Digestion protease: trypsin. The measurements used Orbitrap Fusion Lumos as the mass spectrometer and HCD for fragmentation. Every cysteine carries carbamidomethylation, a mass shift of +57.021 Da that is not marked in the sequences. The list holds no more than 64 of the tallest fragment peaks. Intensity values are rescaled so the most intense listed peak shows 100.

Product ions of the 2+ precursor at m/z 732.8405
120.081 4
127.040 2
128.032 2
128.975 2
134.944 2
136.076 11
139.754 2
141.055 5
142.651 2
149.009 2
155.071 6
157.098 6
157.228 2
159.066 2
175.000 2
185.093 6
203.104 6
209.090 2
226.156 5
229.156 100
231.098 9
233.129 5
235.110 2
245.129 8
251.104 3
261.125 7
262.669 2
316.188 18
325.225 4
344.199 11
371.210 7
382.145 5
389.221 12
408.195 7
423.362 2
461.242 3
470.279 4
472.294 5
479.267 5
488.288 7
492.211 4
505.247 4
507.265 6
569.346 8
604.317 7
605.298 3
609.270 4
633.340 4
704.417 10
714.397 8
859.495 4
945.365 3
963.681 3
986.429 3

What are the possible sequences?
TEFNLM(ox)YAYSPL
How sure: very high, 99%
Runners-up: none

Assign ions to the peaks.
120.081 -> imm(F), 136.076 -> imm(Y), 157.098 -> SP-CO internal, 185.093 -> SP internal, 203.104 -> a(2), 229.156 -> y(2), 231.098 -> b(2), 235.110 -> YA internal, 251.104 -> YS internal, 316.188 -> y(3), 382.145 -> M(ox)YA internal, 461.242 -> y(4)-H2O, 492.211 -> b(4), 605.298 -> b(5), 986.429 -> b(8)

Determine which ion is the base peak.
At m/z 229.156: y(2), corresponding to the last 2 residues (PL), charge 1+.